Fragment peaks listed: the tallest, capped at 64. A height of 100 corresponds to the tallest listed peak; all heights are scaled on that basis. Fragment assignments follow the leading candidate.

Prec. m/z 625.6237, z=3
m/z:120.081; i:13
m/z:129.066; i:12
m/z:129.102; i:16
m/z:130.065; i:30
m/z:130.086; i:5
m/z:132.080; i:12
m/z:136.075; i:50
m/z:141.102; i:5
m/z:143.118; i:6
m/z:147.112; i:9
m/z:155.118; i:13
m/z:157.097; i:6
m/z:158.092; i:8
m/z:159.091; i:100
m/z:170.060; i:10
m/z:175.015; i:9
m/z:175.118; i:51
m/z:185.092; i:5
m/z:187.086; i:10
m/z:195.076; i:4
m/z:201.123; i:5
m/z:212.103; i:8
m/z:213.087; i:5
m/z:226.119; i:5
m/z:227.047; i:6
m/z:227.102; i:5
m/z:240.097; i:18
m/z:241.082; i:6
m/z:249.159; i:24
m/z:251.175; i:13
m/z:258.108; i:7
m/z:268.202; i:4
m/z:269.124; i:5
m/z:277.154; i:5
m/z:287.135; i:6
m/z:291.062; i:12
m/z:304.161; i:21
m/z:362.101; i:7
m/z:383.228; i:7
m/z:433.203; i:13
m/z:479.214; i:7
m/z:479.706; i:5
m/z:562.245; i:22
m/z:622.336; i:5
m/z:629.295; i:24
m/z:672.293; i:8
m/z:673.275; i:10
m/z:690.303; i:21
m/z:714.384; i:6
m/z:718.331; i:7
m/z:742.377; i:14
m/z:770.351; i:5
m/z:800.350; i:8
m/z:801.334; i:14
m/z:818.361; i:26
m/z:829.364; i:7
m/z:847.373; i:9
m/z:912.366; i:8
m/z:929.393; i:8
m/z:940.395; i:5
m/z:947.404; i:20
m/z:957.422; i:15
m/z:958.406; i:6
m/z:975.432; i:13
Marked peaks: y1 at 175.118; y2 at 304.161; y3 at 433.203; y4 at 562.245; y5 at 690.303; y6 at 818.361; y7 at 947.404; b2 at 268.202; b3 at 383.228; b5 at 629.295; b6 at 742.377; y1-NH3 at 158.092; y2-NH3 at 287.135; y5-H2O at 672.293; y5-NH3 at 673.275; y6-H2O at 800.350; y6-NH3 at 801.334; y7-H2O at 929.393; b2-NH3 at 251.175; a6 at 714.384; int. EQ-H2O at 240.097; int. EQ at 258.108; int. DMD at 362.101; immonium W at 159.091
Candidate: (+26.02)-IKDMDLWEQQEEER
Probability correct: 85%
Also possible: another sequence or form (15%)
Monoisotopic mass: 1873.8516 Da; Mass error: -1.3 ppm; Matched intensity: 53%; Backbone bonds with an ion: 11 of 13; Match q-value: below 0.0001; Species: Homo sapiens; Observed mass: 1873.849 Da

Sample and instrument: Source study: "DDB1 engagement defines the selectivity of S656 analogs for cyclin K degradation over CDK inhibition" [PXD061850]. The sample was taken from Homo sapiens. Experimental condition: strain: OCI-AML5; material: cells. Protease used: trypsin. Spectra were acquired by HCD fragmentation; the instrument was Q Exactive HF.